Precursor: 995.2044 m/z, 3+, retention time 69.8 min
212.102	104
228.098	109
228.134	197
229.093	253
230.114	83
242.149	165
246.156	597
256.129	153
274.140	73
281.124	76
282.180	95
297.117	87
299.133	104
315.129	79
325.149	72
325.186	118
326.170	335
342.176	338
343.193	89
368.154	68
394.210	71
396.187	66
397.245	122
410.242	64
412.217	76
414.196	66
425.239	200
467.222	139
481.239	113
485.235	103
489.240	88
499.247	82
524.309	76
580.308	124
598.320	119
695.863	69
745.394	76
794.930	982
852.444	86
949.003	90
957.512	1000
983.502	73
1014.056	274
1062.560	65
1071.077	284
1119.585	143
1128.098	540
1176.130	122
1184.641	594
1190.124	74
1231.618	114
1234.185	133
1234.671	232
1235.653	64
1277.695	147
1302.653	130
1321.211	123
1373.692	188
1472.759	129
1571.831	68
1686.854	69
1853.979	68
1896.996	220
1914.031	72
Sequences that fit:
  LAGTSSVINNLPLDVVAATFNLQRNEAR	0.99
Mods: none
Elemental formula: C129H215N39O42
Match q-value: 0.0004
Precursor neutral mass: 2982.591 Da
Fragment assignments:
internal-AGT-H2O: 212.102
internal-IN: 228.134
internal-NN: 229.093
internal-AGT: 230.114
b3: 242.149
y2: 246.156
internal-SSV-H2O: 256.129
internal-SSV: 274.140
internal-NEA-H2O: 297.117
internal-NEA: 315.129
b4-H2O: 325.186
internal-PLD: 326.170
internal-INN: 342.176
b4: 343.193
b5-H2O: 412.217
internal-PLDV: 425.239
y4: 489.240
b6-H2O: 499.247
internal-PLDVV: 524.309
b7-H2O: 598.320
y12++: 695.863
y13++: 745.394
y14++: 794.930
y15++: 852.444
y17-NH3++: 949.003
y27+++: 957.512
y8-NH3: 983.502
y18++: 1014.056
y19-NH3++: 1062.560
y19++: 1071.077
y20-NH3++: 1119.585
y20++: 1128.098
y21-NH3++: 1176.130
y21++: 1184.641
y10-NH3: 1231.618
y22++: 1234.185
y23++: 1277.695
y11-NH3: 1302.653
y24++: 1321.211
y12-NH3: 1373.692
y13-NH3: 1472.759
y14-NH3: 1571.831
y15-NH3: 1686.854
y17-NH3: 1896.996
y17: 1914.031

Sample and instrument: Cleavage enzyme: trypsin. How were the ions fragmented? By HCD.